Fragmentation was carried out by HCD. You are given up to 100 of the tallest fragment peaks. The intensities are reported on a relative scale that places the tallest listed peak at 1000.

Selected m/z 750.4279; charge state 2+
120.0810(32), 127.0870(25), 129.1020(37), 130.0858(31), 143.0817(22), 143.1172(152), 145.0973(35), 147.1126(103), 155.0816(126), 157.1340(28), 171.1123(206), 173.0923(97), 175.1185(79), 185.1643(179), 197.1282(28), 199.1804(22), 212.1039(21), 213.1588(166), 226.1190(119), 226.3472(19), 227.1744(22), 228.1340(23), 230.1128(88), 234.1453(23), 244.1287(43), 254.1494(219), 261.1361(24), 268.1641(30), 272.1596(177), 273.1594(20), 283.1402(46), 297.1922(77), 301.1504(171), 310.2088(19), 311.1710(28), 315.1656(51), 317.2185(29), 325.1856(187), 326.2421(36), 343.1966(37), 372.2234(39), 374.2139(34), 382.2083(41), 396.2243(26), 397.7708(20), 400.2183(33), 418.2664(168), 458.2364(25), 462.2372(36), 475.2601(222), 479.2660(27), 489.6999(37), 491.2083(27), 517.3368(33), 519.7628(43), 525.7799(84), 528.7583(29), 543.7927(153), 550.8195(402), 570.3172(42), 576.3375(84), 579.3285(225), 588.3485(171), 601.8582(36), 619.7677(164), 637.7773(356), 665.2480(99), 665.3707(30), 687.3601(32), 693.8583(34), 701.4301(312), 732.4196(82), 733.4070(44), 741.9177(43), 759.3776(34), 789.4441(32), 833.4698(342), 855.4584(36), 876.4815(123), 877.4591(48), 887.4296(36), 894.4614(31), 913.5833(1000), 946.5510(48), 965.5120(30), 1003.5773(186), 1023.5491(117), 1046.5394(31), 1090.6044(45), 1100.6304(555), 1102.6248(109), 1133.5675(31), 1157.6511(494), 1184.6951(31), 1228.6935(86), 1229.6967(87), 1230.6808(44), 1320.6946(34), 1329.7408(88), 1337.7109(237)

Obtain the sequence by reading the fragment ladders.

A neutral mass of 1498.841 Da follows from the precursor at m/z 750.4279 with charge 2+.

Reading from the C-terminal end, the y series starts at water plus a proton (19.018):
y1 147.1126: +128.0948 = K
y3 317.2185: +170.1059 = a mass that would fit A + V, or G + L/I
y4 418.2664: +101.0479 = T
y5 517.3368: +99.0704 = V
y7 732.4196: +215.0828 = a mass that would fit N + T, or Q + S
y8 833.4698: +101.0502 = T
y9 946.5510: +113.0812 = L/I
y10 1003.5773: +57.0263 = G
y11 1100.6304: +97.0531 = P
y12 1157.6511: +57.0207 = G
y13 1228.6935: +71.0424 = A
y14 1329.7408: +101.0473 = T
Going from the last y ion to the whole peptide (MH+): 170.11 = a mass that would fit A + V, or G + L/I

Reading from the N-terminal end, the b series starts at a proton (1.007):
b2 171.1123: +170.1050 = a mass that would fit A + V, or G + L/I
b3 272.1596: +101.0473 = T
b4 343.1966: +71.0370 = A
b5 400.2183: +57.0217 = G

These singly charged ions give only part of the sequence: (170.1050 Da)TAGPGLT(215.0828 Da)VT(170.1059 Da)K. Any L could be I.

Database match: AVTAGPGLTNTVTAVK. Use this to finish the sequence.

AV weighs 170.106, for the gap of 170.1050.
NT weighs 215.091, for the gap of 215.0828.
AV weighs 170.106, for the gap of 170.1059.
Calculated mass 1498.836 Da; observed 1498.841 Da.

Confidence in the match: secure, 99%
Matched peaks: GP-CO internal (127.0870), y1-H2O (129.1020), y1-NH3 (130.0858), a2 (143.1172), TA-CO internal (145.0973), y1 (147.1126), GP internal (155.0816), b2 (171.1123), TA internal (173.0923), GPG internal (212.1039), AGP internal (226.1190), TAG internal (230.1128), b3-H2O (254.1494), PGL internal (268.1641), b3 (272.1596), AGPG internal (283.1402), NTV internal (315.1656), y3 (317.2185), b4-H2O (325.1856), b4 (343.1966), a5 (372.2234), b5-H2O (382.2083), b5 (400.2183), y4 (418.2664), b6-H2O (479.2660), y5 (517.3368), y11++ (550.8195), y12-H2O++ (570.3172), y12++ (579.3285), y14++ (665.3707), y7 (732.4196), p-NH3++ (741.9177), y8 (833.4698), y9 (946.5510), b11-H2O (965.5120), y10 (1003.5773), y11 (1100.6304), y12 (1157.6511), y13 (1228.6935), y13 isotope (1229.6967), y14 (1329.7408)